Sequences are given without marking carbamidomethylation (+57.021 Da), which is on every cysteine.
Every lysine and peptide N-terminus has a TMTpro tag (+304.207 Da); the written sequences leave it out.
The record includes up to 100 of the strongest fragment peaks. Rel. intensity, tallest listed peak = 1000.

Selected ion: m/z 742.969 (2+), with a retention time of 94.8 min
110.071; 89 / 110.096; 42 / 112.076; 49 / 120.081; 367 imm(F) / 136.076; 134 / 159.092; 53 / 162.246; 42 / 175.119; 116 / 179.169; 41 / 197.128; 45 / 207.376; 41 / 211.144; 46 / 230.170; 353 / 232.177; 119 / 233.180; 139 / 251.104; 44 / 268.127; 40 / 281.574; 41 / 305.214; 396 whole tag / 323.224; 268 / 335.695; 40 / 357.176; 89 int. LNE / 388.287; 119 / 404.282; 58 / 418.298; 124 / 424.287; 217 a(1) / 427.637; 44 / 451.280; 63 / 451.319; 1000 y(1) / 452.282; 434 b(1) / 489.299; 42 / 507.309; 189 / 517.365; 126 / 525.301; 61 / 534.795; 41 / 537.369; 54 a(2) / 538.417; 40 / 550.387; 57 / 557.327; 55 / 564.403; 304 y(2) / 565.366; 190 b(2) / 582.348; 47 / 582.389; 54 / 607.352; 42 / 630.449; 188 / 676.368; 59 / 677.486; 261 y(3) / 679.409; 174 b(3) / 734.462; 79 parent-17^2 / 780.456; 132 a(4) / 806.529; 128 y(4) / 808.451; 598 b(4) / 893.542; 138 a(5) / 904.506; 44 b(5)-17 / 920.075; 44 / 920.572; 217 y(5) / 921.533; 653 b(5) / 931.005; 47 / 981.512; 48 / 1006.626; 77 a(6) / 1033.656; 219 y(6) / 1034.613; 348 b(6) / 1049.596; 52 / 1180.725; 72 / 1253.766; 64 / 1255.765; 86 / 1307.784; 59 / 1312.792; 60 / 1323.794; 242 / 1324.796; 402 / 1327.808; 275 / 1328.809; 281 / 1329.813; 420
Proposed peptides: {"FLNELIK": "50%", "FLNELLK": "50%"}
Leucine and isoleucine cannot be told apart here.
Neutral mass: 1483.923 Da

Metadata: Species: Homo sapiens. The digesting enzyme was trypsin. The instrument was Orbitrap Exploris 480, and the fragmentation method was HCD.